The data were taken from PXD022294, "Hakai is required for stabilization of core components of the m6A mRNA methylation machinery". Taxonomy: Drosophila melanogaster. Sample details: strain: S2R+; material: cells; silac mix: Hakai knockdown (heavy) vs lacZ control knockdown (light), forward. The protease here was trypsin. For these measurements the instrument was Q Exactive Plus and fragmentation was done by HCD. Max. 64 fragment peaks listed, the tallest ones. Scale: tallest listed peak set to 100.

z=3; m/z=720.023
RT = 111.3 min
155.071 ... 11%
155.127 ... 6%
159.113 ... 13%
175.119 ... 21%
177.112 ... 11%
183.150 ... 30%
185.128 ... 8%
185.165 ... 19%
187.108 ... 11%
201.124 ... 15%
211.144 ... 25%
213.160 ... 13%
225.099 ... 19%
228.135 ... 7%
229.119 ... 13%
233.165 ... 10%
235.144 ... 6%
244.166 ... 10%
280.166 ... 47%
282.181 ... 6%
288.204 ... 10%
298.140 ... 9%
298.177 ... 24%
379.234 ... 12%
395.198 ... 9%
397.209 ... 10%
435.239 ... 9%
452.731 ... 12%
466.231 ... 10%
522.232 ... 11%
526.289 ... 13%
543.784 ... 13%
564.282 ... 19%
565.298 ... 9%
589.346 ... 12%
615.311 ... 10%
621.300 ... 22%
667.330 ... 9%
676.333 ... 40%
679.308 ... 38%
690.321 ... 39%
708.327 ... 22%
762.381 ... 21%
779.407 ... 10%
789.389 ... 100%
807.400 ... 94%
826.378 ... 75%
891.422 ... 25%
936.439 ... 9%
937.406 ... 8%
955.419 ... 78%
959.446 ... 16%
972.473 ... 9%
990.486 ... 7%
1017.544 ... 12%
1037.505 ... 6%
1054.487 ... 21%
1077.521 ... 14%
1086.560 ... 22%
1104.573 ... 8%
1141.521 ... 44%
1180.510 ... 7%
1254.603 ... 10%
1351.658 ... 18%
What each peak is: y1 +R 175.119, y2 +I 288.204, y3 +M[Oxidation] 435.239, y4 +E 564.282, y5 +D 679.308, y6 +F 826.378, y7 +E 955.419, y8 +V 1054.487, y9 +S 1141.521, y10 +L 1254.603, y11 +P 1351.658, y11++ 676.333, b2 +SH 225.099, b5 +PAE 522.232, b6 +V 621.300, b7 +S 708.327, b8 +V 807.400, b9++ +P 452.731, b10 +L 1017.544, b11 +S 1104.573, y5-CH4SO 615.311, y6-CH4SO 762.381, y7-CH4SO 891.422, y7-H2O 937.406, y8-CH4SO 990.486, y9-CH4SO 1077.521, y11-H2O++ 667.330, b7-H2O 690.321, b8-H2O 789.389, b8-H2O++ 395.198, b11-H2O 1086.560, b11-H2O++ 543.784, a8 779.407, int(VS-CO) 159.113, int(PL-CO) 183.150, int(VS) 187.108, int(LS) 201.124, int(PL) 211.144, int(EV) 229.119, int(PLS-H2O) 280.166, int(PAE) 298.140, int(PLS) 298.177, int(PAEV) 397.209, int(PLSVE) 526.289
Putative peptide: SHPAEVSVPLSVEFDEM[Oxidation]IR
Confidence in the match: 0.99
Other candidates: none in contention
Theoretical neutral mass: 2157.0412 Da | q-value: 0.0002 | Source protein: Splicing factor 3A subunit 3 (noi, O46106) | Taxon: Drosophila melanogaster | Precursor neutral mass: 2157.047 Da | Order taken from the database: S1-H2, P3-E5